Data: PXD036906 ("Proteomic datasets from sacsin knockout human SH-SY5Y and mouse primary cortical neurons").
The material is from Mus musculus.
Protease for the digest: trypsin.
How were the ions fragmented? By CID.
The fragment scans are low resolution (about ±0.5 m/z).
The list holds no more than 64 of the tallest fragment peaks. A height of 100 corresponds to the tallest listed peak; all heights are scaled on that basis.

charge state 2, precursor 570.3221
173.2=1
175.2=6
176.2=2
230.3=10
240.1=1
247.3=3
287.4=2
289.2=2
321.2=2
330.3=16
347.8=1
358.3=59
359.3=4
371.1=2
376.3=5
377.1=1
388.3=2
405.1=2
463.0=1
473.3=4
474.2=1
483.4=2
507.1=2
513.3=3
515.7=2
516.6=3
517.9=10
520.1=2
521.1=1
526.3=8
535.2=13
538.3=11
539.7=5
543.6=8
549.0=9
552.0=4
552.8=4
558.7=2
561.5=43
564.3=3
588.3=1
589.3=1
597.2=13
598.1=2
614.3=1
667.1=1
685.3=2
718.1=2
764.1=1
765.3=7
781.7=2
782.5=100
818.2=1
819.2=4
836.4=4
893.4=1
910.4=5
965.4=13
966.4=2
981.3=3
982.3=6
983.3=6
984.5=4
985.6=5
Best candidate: (tmt)-QPAAPAAER
How sure: 99%
Molecular formula: C46[13C]4H83N14[15N]O15
Theoretical neutral mass: 1138.6298 Da
Precursor mass error: -0.1 ppm
Intensity explained: 60%
Cleavages seen: 4 of 8
Protein: Bromodomain PHD finger transcription factor (Bptf, A2A654)
Taxon: Mus musculus
Observed mass: 1138.630 Da
Order taken from the database: P2-A3, A4-A7
Interpreted peaks:
173.2=1 = ?
175.2=6 = y1
176.2=2 = ?
230.3=10 = ?
240.1=1 = ?
247.3=3 = ?
287.4=2 = ?
289.2=2 = ?
321.2=2 = ?
330.3=16 = a1
347.8=1 = ?
358.3=59 = b1
359.3=4 = b1 iso1
371.1=2 = ?
376.3=5 = ?
377.1=1 = ?
388.3=2 = ?
405.1=2 = ?
463.0=1 = ?
473.3=4 = ?
474.2=1 = ?
483.4=2 = ?
507.1=2 = ?
513.3=3 = ?
515.7=2 = ?
516.6=3 = ?
517.9=10 = ?
520.1=2 = ?
521.1=1 = ?
526.3=8 = b3
535.2=13 = ?
538.3=11 = ?
539.7=5 = ?
543.6=8 = ?
549.0=9 = ?
552.0=4 = ?
552.8=4 = ?
558.7=2 = ?
561.5=43 = precursor-H2O(2+)
564.3=3 = ?
588.3=1 = ?
589.3=1 = ?
597.2=13 = b4 or y6-NH3
598.1=2 = ?
614.3=1 = ?
667.1=1 = ?
685.3=2 = ?
718.1=2 = ?
764.1=1 = ?
765.3=7 = ?
781.7=2 = ?
782.5=100 = y8
818.2=1 = ?
819.2=4 = ?
836.4=4 = b7
893.4=1 = ?
910.4=5 = ?
965.4=13 = b8
966.4=2 = b8 iso1
981.3=3 = ?
982.3=6 = ?
983.3=6 = ?
984.5=4 = ?
985.6=5 = ?